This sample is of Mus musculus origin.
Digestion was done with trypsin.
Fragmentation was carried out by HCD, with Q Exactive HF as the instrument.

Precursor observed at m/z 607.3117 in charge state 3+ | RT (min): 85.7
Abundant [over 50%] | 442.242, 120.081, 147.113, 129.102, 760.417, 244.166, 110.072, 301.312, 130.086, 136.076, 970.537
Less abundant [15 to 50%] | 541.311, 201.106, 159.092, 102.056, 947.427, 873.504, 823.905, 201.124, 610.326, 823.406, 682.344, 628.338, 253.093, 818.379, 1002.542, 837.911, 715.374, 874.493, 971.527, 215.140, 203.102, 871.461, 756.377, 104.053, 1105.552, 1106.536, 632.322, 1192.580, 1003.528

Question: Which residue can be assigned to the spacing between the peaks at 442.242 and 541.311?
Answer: gap=99.069; residue=valine (V); residue mass=99.068

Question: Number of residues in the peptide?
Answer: A total of 15 residues.

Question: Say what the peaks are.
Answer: 147.113 = y1 | 760.417 = y5 | 873.504 = y6 | 1002.542 = y7 | 1105.552 = y8 | 1192.580 = y9 | 442.242 = b4 | 541.311 = b5 | 628.338 = b6 | 715.374 = b7 | 818.379 = b8 | 947.427 = b9 | 682.344 = b12^2 | 129.102 = y1-H2O | 130.086 = y1-NH3 | 823.406 = y14-H2O^2 | 823.905 = y14-NH3^2 | 610.326 = b6-H2O | 102.056 = imm E | 120.081 = imm F | 136.076 = imm Y

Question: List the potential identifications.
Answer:
- RGLDVSSCEIFRFYK (prob. 0.99)